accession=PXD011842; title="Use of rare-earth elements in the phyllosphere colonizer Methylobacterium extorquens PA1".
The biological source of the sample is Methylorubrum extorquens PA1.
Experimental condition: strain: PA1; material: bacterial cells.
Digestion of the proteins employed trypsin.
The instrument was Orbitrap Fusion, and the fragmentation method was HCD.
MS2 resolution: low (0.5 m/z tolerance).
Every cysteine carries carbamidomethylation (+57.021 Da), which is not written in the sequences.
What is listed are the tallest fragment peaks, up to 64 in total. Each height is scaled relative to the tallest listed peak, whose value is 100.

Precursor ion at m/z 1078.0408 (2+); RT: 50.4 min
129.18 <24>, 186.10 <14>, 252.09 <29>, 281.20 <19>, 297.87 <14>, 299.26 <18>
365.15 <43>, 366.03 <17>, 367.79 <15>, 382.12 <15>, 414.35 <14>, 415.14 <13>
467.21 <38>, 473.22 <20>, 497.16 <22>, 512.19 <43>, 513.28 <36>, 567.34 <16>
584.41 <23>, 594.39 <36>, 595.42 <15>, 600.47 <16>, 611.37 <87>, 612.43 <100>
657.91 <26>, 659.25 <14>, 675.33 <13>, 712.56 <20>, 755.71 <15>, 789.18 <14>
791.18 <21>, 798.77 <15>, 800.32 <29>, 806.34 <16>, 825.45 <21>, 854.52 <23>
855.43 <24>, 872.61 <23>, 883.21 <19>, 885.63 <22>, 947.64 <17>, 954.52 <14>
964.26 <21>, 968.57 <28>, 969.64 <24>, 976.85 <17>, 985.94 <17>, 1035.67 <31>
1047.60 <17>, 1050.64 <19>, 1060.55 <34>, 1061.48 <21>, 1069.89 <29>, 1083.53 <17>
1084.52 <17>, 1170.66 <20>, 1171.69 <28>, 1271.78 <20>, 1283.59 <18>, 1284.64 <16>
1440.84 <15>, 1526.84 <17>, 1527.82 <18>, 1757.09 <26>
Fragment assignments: 186.10 -> b2 | 281.20 -> b3-H2O | 299.26 -> b3 | 594.39 -> y5 | 595.42 -> y5 iso1 | 611.37 -> b6-H2O | 612.43 -> b6-NH3 | 854.52 -> y7 or b9-H2O | 855.43 -> b9-NH3 | 872.61 -> b9 | 968.57 -> y8 | 985.94 -> y18(2+) or b10 | 1083.53 -> y9 | 1170.66 -> y10 or b12-NH3 | 1283.59 -> y11 | 1284.64 -> y11 iso1 | 1526.84 -> y14 | 1527.82 -> y14 iso1
Interpretation: GKITTQSGVLSDNPYGFNTR
Est. probability: 99%
Mods: none; Elemental formula: C93H147N27O32; Cleavages seen: 7 of 19; Stretches of unproven order: G1-K2, T4-Q6, S7-V9, L10-S11, N13-Y15, G16-R20